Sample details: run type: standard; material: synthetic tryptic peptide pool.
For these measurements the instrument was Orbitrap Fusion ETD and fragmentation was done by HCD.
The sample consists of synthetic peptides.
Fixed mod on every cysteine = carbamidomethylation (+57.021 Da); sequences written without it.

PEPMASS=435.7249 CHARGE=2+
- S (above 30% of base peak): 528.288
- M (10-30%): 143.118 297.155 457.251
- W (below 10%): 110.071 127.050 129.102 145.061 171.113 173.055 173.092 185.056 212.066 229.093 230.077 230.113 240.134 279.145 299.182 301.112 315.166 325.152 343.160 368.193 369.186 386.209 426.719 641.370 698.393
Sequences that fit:
  GDGIAARGPG (confidence 99%)
Modifications: none | Elemental formula: C35H59N13O13 | Matched intensity: 80% | Bond coverage: 7 of 9 | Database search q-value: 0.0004 | Cleavage: one end was not made by the enzyme | Stretches of unproven order: G1-D2, P9-G10
Fragment ions:
143.118	int. GI-CO
145.061	a2
171.113	int. GI
173.055	b2
173.092	y2
212.066	b3-H2O
230.077	b3
230.113	y3
299.182	int. AAR
315.166	a4
325.152	b4-H2O
343.160	b4
369.186	y4-NH3
386.209	y4
426.719	precursor-H2O^2
457.251	y5
528.288	y6
641.370	y7
698.393	y8